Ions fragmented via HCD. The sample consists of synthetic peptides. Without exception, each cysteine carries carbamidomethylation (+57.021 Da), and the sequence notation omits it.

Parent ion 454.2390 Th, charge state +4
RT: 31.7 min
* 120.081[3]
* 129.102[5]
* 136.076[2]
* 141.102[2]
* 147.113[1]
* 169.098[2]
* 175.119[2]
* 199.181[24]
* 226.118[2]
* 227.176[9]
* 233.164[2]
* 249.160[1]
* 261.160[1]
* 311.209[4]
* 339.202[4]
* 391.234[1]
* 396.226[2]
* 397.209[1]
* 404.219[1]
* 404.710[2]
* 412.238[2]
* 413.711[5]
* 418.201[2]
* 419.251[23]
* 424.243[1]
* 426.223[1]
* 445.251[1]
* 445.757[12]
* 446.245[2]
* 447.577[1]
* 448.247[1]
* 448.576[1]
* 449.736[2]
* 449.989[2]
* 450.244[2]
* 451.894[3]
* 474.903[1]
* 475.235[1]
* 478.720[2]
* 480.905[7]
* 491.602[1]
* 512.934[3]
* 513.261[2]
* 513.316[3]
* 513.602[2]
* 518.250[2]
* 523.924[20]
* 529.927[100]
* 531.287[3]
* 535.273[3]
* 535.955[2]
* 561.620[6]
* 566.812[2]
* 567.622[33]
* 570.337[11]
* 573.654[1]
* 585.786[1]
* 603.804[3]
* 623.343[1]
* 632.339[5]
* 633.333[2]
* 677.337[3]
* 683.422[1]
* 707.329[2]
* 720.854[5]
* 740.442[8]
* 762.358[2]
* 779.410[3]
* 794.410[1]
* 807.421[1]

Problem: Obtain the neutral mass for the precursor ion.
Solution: Computed: 1812.927 Da. Method: (m/z − 1.00728) × 4.

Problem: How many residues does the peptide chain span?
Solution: It contains 15 residues.

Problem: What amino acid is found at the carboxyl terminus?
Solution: Arginine [R].

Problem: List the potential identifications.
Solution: LLFSFHKDGHTLQDR [99%]

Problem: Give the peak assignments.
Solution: 529.927 y13+++, 567.622 y14+++, 199.181 a2, 227.176 b2, 480.905 y12+++, 413.711 y7++, 720.854 y12++, 632.339 y5, 677.337 y11++, 451.894 y11+++, 603.804 y10++, 535.273 y9++, 120.081 immonium F, 531.287 y4, 175.119 y1, 233.164 int(LF-CO), 404.710 y7-H2O++, 449.736 parent-H2O++++, 418.201 y3, 449.989 parent-H2O++++ M+1, 450.244 parent-H2O++++ M+2, 261.160 int(LF)

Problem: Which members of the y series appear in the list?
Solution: y1, y3, y4, y5, y7, y9, y10, y11, y12, y13 and y14.

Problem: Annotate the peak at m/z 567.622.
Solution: At m/z 567.622: y14+++, corresponding to the last 14 residues (LFSFHKDGHTLQDR), charge 3+.